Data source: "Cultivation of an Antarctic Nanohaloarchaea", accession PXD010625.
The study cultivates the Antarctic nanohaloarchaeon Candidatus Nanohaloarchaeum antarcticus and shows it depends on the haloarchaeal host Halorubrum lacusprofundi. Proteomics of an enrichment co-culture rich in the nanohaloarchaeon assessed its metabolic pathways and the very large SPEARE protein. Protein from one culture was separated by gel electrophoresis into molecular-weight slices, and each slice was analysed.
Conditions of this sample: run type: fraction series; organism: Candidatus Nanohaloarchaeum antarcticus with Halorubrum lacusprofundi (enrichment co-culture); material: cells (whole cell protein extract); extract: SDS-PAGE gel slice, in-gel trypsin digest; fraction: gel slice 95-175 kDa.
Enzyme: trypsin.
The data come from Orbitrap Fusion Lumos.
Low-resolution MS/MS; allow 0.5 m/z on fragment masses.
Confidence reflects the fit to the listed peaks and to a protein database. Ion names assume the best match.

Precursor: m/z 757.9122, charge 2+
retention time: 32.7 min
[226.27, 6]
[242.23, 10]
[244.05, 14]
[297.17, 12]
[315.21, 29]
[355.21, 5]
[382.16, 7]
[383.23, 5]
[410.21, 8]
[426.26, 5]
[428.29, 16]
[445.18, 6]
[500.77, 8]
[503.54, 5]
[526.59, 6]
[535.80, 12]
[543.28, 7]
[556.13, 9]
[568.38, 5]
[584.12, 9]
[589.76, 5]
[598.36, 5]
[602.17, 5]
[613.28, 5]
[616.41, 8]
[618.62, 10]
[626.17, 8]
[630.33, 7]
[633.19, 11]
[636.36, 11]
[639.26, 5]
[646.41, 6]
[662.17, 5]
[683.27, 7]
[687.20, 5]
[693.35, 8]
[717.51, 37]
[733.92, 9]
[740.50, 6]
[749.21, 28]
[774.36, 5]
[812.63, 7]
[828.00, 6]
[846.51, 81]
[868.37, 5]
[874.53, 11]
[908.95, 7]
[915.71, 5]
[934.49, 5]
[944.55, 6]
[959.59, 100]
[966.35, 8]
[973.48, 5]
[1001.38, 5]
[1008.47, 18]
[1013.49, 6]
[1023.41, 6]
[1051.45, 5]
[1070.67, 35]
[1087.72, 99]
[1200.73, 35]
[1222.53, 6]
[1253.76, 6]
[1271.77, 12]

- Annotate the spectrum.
  244.05 [b2], 297.17 [b3-H2O], 315.21 [b3], 410.21 [b4-H2O], 428.29 [b4], 556.13 [b5], 636.36 [y11++], 717.51 [y6], 749.21 [p-H2O++], 846.51 [y7], 959.59 [y8], 1070.67 [y9-NH3], 1087.72 [y9], 1200.73 [y10], 1253.76 [y11-H2O], 1271.77 [y11]

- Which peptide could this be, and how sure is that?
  {"ENALQLEVDSLKR": "99%"}

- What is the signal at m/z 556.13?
  At m/z 556.13 the ion is b5, which denotes the first 5 residues (ENALQ), charge 1+.

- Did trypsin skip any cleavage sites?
  Total missed: 1 (after K12).

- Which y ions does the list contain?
  y6, y7, y8, y9, y10 and y11.